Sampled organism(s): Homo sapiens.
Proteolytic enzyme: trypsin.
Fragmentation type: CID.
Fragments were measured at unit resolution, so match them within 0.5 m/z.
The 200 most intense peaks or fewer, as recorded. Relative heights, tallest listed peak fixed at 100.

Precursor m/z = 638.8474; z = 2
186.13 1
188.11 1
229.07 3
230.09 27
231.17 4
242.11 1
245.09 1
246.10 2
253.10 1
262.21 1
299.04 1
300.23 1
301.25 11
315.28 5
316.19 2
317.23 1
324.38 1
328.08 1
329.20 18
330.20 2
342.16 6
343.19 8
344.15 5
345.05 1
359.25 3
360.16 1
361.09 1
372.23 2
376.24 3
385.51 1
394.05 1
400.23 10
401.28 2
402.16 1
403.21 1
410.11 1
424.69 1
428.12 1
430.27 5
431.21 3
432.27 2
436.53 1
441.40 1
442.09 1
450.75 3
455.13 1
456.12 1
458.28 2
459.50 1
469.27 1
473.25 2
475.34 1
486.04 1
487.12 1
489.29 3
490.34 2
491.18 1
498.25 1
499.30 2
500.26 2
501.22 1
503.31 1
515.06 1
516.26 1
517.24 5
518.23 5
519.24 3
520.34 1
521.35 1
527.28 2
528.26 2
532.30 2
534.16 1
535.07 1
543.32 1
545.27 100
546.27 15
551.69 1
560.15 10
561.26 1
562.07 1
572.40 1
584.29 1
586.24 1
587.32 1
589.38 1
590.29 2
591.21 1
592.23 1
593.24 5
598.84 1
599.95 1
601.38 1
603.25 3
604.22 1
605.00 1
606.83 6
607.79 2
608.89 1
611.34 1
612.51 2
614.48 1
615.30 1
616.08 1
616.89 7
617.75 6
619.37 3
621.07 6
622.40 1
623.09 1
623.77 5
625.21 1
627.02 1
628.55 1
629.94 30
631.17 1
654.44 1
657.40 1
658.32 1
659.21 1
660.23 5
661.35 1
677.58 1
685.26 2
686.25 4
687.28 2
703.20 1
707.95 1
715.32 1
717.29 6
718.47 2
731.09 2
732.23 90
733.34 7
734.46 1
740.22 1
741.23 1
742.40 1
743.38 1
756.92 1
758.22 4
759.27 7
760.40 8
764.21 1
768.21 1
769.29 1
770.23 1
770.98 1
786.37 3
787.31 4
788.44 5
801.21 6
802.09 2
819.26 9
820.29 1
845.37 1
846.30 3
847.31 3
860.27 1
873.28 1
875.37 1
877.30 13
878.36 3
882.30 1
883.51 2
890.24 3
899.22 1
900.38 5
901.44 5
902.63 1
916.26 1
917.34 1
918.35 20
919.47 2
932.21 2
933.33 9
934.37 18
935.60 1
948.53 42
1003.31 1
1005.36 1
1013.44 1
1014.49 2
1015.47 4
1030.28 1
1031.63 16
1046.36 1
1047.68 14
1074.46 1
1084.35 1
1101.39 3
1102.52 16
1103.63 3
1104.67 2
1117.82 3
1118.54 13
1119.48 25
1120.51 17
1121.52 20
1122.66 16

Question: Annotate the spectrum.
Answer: [(246.10, "y2"), (458.28, "y4"), (545.27, "y5"), (660.23, "y6"), (717.29, "y7"), (877.30, "y8"), (948.53, "y9"), (329.20, "b1"), (400.23, "b2"), (560.15, "b3"), (732.23, "b5"), (819.26, "b6"), (918.35, "b7"), (1102.52, "b9"), (229.07, "y2-NH3"), (342.16, "y3-NH3"), (900.38, "b7-H2O"), (301.25, "a1"), (629.94, "prec-H2O++"), (401.28, "b2 M+1"), (546.27, "y5 M+1"), (561.26, "b3 M+1"), (661.35, "y6 M+1"), (718.47, "y7 M+1"), (733.34, "b5 M+1"), (820.29, "b6 M+1"), (878.36, "y8 M+1"), (919.47, "b7 M+1"), (1103.63, "b9 M+1")]

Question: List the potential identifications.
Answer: [+229.1629]-VAC[+57.0215]GDSVLAR 99%

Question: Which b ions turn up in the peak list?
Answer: b1, b2, b3, b5, b6, b7 and b9.